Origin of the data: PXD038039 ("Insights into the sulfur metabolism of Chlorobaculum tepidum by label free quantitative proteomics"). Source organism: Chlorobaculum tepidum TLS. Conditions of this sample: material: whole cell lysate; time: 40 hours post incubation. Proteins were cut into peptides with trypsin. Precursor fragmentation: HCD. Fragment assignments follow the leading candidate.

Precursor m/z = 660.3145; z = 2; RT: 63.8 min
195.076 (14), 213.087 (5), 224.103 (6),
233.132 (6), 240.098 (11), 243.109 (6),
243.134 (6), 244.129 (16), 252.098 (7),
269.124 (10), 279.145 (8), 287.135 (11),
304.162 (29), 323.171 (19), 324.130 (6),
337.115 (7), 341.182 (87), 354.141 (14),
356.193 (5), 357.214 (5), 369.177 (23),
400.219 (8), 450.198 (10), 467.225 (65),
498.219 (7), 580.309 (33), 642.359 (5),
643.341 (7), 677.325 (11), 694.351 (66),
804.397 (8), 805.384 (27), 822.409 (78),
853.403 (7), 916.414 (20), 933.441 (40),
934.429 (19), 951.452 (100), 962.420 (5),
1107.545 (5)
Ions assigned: y2 = 304.162, y3 = 467.225, y4 = 580.309, y5 = 694.351, y6 = 822.409, y7 = 951.452, y9 = 1107.545, b2 = 213.087, b4 = 369.177, b5 = 498.219, b8 = 853.403, y2-NH3 = 287.135, y3-NH3 = 450.198, y5-NH3 = 677.325, y6-H2O = 804.397, y6-NH3 = 805.384, y7-H2O = 933.441, y7-NH3 = 934.429, b2-H2O = 195.076, b3-H2O = 252.098, a4 = 341.182, int(QN) = 243.109, int(QNL) = 356.193
First choice: (-18.01)-ETGVEQNLYER (75%)
Measured neutral mass: 1318.614 Da